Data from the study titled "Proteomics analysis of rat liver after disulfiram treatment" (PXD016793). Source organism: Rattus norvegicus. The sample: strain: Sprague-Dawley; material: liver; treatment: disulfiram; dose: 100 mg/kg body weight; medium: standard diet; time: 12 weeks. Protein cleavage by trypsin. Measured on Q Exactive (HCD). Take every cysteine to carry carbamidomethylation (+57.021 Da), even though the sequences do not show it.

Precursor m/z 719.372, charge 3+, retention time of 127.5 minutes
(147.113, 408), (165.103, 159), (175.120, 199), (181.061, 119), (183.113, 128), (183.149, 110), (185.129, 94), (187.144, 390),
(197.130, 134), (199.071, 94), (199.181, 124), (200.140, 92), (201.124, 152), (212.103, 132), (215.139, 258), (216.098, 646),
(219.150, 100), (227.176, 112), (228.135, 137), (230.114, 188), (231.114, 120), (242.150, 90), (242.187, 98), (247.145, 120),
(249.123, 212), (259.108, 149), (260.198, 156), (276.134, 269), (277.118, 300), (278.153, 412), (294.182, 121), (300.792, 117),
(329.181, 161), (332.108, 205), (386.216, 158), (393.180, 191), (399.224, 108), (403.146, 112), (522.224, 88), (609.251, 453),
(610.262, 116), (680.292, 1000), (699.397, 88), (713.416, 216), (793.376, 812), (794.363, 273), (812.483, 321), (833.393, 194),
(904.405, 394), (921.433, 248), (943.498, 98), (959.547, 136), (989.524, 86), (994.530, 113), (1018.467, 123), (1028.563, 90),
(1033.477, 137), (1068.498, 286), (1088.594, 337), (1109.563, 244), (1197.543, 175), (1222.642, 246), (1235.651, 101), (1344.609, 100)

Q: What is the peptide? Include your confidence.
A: IKELTQVFEFQLASEDMK
Confidence: secure
Alternatives: none in contention

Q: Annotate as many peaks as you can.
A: [(147.113, "y1"), (185.129, "internal-LA"), (187.144, "internal-LT-CO"), (197.130, "internal-LT-H2O"), (200.140, "internal-QV-CO"), (212.103, "internal-TQ-H2O"), (215.139, "internal-LT"), (219.150, "internal-VF-CO"), (228.135, "internal-QV"), (230.114, "internal-TQ"), (242.150, "internal-QL"), (242.187, "b2"), (247.145, "internal-VF"), (249.123, "internal-FE-CO"), (259.108, "internal-FE-H2O"), (276.134, "internal-FQ"), (277.118, "internal-FE"), (278.153, "y2"), (329.181, "internal-TQV"), (332.108, "internal-SED"), (393.180, "y3"), (403.146, "internal-ASED"), (522.224, "y4"), (609.251, "y5"), (680.292, "y6"), (713.416, "b6"), (793.376, "y7"), (812.483, "b7"), (904.405, "y8-NH3"), (921.433, "y8"), (959.547, "b8"), (1068.498, "y9"), (1088.594, "b9"), (1197.543, "y10"), (1235.651, "b10"), (1344.609, "y11")]